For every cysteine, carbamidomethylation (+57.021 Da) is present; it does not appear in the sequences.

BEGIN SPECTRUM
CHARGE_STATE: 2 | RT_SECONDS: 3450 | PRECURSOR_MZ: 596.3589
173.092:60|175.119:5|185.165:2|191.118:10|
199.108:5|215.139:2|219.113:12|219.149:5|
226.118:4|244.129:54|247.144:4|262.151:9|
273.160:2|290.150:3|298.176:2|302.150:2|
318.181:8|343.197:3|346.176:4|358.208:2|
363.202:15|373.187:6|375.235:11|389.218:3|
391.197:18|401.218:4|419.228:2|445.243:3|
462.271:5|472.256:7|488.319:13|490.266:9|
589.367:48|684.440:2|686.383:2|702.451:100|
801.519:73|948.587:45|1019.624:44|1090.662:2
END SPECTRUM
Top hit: TAAFVITILSR
Confidence: very strong
Not ruled out: none
PTMs: none | Calculated mass: 1190.7023 Da | Precursor mass error: +0.8 ppm | Bonds covered: 10 of 10 | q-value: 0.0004 | Residues the ladder does not order: none
Peak labels:
y_6	702.451
y_7	801.519
b_2	173.092
b_3	244.129
y_5	589.367
y_8	948.587
y_9	1019.624
b_4	391.197
a_4	363.202
y_4	488.319
int AF	219.113
y_3	375.235
int AF-CO	191.118
b_5	490.266
y_2	262.151
int AFV	318.181
b_5-H2O	472.256
b_4-H2O	373.187
y_1	175.119
int FV-CO	219.149
a_5	462.271
int FV	247.144
b_3-H2O	226.118
int AAF	290.150
int AAFV	389.218
y_6-H2O	684.440
y_3-NH3	358.208
y_10	1090.662
int IT	215.139
b_7-H2O	686.383

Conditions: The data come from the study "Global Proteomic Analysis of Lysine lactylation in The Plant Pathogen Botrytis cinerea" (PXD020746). Experimental condition: organism: Botrytis cinerea; strain: B05.10; material: mycelium; genotype: wild type; medium: YEPD; extract: anti-lactyllysine enriched tryptic peptides. The digestion used trypsin. Mass spectrometer Q Exactive HF, fragmentation HCD.